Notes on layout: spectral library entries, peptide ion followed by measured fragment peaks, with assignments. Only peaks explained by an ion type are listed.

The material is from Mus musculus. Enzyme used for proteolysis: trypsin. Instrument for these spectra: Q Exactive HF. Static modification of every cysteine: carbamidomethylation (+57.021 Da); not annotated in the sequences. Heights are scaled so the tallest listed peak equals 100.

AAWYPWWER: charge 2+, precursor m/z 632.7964
115.087 7% a2+
136.076 9% immonium Y
143.082 4% b2+
159.092 100% immonium W
175.119 16% y1+
256.144 7% PW-CO internal
284.139 12% PW internal
329.160 7% b3+
490.241 12% y3+
676.320 15% y4+
756.352 9% y5-NH3+
773.373 92% y5+
936.442 18% y6+
Conf.: 99%

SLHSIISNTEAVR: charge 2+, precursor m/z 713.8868
110.072 100% immonium H
173.129 11% a2+
175.119 21% y1+
199.180 12% II-CO internal
223.156 17% LH-CO internal
225.098 15% HS internal
227.176 9% II internal
251.151 18% LH internal
320.172 23% b3-H2O+
338.183 19% b3+
345.224 7% y3+
407.203 10% b4-H2O+
425.212 9% b4+
776.391 26% y7+
889.475 47% y8+
1002.561 23% y9+
1089.592 65% y10+
1208.645 8% y11-H2O+
Conf.: 99%

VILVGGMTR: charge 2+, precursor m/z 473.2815
175.119 28% y1+
185.165 100% a2+
199.181 19% IL-CO internal
213.160 55% b2+
227.176 11% IL internal
259.140 12% y2-NH3+
326.243 7% b3+
464.229 6% y4+
504.224 9% y5-NH3+
521.251 74% y5+
620.320 63% y6+
716.383 5% y7-NH3+
733.402 95% y7+
Conf.: 99%